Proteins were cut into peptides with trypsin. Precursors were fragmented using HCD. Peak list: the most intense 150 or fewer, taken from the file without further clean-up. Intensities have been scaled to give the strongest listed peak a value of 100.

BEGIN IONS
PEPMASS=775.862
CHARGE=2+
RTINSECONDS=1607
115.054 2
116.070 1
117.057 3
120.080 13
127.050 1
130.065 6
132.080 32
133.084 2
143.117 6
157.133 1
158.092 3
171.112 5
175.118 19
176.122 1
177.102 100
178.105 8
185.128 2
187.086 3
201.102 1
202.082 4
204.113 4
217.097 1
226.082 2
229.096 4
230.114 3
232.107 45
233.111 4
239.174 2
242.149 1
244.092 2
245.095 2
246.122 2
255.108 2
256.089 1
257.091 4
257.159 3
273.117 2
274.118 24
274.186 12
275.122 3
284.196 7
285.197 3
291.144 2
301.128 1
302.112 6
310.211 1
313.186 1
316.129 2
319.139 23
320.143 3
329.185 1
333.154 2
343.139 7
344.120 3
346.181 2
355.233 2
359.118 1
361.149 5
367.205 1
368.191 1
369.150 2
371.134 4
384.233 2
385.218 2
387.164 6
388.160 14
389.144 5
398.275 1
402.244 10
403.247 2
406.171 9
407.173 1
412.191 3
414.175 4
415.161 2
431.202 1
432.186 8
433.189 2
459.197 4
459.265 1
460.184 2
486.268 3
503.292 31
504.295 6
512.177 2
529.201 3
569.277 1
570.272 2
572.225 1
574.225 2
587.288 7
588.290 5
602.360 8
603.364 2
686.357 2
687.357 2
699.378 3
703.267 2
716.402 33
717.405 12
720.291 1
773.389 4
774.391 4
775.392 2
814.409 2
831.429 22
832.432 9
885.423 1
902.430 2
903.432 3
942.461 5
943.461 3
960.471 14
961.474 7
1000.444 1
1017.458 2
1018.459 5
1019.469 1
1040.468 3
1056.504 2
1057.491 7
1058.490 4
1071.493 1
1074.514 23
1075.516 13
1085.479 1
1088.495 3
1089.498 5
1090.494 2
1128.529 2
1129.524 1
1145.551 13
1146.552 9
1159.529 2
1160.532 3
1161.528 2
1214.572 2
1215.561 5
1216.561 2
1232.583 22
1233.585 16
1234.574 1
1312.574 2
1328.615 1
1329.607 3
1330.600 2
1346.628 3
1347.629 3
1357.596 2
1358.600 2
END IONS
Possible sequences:
1. [Carbamidomethyl]-FNSANEDNVTQVR (prob. 45%)
Neutral mass: 1549.709 Da
Fragment assignments: 177.102 = a1 | 716.402 = y6 | 503.292 = y4 | 319.139 = b2 | 1074.514 = y9 | 831.429 = y7 | 1232.583 = y11 | 175.118 = y1 | 1233.585 = y11 isotope | 388.160 = b3-H2O | 960.471 = y8 | 1075.516 = y9 isotope | 1145.551 = y10 | 120.080 = imm. F | 274.186 = y2 | 717.405 = y6 isotope | 402.244 = y3 | 406.171 = b3 | 832.432 = y7 isotope | 1146.552 = y10 isotope | 178.105 = a1 isotope | 602.360 = y5 | 961.474 = y8 isotope | 1057.491 = y9-NH3 | 387.164 = NSAN internal | 302.112 = b2-NH3 | 504.295 = y4 isotope | 942.461 = y8-H2O | 389.144 = b3-NH3 | 1215.561 = y11-NH3 | 202.082 = NS internal | 459.197 = b4-H2O | 1058.490 = y9-NH3 isotope | 257.159 = y2-NH3 | 1346.628 = y12 | 320.143 = b2 isotope | 1347.629 = y12 isotope | 699.378 = y6-NH3 | 486.268 = y4-NH3 | 943.461 = y8-H2O isotope | 1329.607 = y12-NH3 | 158.092 = y1-NH3 | 230.114 = TQ internal | 255.108 = NSA-H2O internal | 385.218 = y3-NH3 | 1214.572 = y11-H2O | 1128.529 = y10-NH3 | 1330.600 = y12-NH3 isotope | 1216.561 = y11-NH3 isotope | 460.184 = b4-NH3 | 603.364 = y5 isotope | 244.092 = NE internal | 384.233 = y3-H2O | 226.082 = NE-H2O internal | 403.247 = y3 isotope | 291.144 = a2 | 814.409 = y7-NH3 | 1056.504 = y9-H2O | 574.225 = b5-NH3 | 273.117 = NSA internal | 703.267 = b6-NH3 | 301.128 = b2-H2O | 407.173 = b3 isotope | 720.291 = b6 | 1129.524 = y10-NH3 isotope | 176.122 = y1 isotope | 1328.615 = y12-H2O | 359.118 = NED internal